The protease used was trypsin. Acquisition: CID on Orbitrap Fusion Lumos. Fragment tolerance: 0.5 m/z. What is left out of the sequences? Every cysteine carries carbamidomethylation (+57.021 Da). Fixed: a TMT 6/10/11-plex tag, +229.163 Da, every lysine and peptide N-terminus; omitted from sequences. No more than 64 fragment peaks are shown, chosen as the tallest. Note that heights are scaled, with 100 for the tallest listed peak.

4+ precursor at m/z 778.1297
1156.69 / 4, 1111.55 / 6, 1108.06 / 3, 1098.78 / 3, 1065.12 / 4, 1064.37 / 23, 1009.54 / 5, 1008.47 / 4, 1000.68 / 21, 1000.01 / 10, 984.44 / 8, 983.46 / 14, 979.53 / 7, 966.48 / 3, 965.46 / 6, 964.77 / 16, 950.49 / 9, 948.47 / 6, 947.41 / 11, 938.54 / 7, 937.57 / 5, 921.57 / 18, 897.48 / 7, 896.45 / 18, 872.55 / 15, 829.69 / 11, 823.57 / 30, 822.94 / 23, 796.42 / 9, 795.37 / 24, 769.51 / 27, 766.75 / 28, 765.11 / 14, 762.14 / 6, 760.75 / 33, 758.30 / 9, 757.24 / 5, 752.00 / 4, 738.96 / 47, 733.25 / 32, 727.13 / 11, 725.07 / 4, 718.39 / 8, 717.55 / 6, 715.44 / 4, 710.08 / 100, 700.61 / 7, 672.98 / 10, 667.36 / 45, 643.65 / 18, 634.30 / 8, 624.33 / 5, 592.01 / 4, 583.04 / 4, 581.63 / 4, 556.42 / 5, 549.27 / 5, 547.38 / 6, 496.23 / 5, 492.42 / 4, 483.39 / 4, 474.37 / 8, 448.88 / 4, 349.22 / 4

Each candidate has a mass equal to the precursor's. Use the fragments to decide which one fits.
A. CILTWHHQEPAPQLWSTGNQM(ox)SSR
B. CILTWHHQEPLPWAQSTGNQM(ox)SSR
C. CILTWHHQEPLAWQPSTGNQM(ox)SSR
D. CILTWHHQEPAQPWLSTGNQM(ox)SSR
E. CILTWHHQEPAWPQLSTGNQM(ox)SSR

Final answer: B, CILTWHHQEPLPWAQSTGNQM(ox)SSR. The matched b and y ions number 19 for A, 30 for B, 23 for C, 19 for D and 19 for E.

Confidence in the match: 99%
Fragment assignments: y3 at 349.22, y4 at 496.23, y5 at 624.33, b13³⁺ at 643.65, b14³⁺ at 667.36, b15³⁺ at 710.08, b4 at 717.55, y13²⁺ at 733.25, b16³⁺ at 738.96, b10²⁺ or b17-H2O³⁺ at 766.75, y7 at 795.37, y7 13C at 796.42, b11²⁺ at 822.94, b19³⁺ or y15-H2O²⁺ at 829.69, y8 at 896.45, y8 13C at 897.48, b22³⁺ at 950.49, b13²⁺ at 964.77, y9-H2O at 965.46, y9 at 983.46, y9 13C at 984.44, b14²⁺ at 1000.01, b15²⁺ at 1064.37, y10 at 1111.55